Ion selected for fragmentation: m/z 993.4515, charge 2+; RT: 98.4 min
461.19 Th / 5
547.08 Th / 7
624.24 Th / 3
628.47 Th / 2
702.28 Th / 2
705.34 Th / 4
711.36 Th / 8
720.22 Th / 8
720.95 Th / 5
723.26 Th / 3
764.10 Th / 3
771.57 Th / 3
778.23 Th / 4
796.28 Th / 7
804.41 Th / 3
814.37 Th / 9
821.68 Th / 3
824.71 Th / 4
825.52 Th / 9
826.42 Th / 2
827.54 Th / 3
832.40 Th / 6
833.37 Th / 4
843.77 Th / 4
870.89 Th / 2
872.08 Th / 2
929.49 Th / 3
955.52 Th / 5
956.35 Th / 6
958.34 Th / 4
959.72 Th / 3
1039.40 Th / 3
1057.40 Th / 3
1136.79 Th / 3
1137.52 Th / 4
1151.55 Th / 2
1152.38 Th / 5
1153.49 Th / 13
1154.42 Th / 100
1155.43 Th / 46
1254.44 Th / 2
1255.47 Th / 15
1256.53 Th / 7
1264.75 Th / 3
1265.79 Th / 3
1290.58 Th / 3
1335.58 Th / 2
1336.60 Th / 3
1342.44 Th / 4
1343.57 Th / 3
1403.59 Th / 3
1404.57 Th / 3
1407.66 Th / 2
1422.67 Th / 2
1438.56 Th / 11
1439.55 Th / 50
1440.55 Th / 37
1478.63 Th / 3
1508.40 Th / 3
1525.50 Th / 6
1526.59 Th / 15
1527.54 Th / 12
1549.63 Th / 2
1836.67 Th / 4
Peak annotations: 461.19 is y3 +FYK[Label:2H(4)], 624.24 is y4 +Y, 825.52 is y6 +NS, 956.35 is y7 +M, 1057.40 is y8 +T, 1154.42 is y9 +P, 1255.47 is y10 +T, 1342.44 is y11 +S, 1439.55 is y12 +P, 720.22 is y12^2+, 1526.59 is y13 +S, 843.77 is y14^2+ +C[Carbamidomethyl], 547.08 is b5, 1525.50 is b14, 1039.40 is y8-H2O, 814.37 is b8-H2O, 1508.40 is b14-NH3, 826.42 is y6 13C, 1155.43 is y9 13C, 1256.53 is y10 13C, 1343.57 is y11 13C, 1440.55 is y12 13C, 1527.54 is y13 13C
Plausible peptides:
1. GLEC[Carbamidomethyl]SPSTPTMNSYFYK[Label:2H(4)] - 99%
Elemental formula: C87H124[2H]4N20O29S2
Calculated monoisotopic mass: 1984.8849 Da
Mass error: +1.8 ppm
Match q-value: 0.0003
Source protein: Protein VAC14 homolog (VAC14, Q08AM6)
Measured neutral mass: 1984.888 Da
Residues the ladder does not order: G1-E3, N12-S13, F15-K17

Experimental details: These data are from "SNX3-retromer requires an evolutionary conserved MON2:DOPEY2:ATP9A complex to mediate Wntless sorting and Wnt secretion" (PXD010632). Sample organism: Homo sapiens. Experimental condition: strain: RPE-1; material: cell lysate; extract: GFP nanotrap immunoprecipitation; silac channels: GFP (light), GFP-SNX3 (medium), GFP-SNX12 (heavy). Proteolysis: trypsin. Instrument: LTQ Orbitrap Velos (fragmentation by CID). Fragment m/z values are accurate only to about 0.5.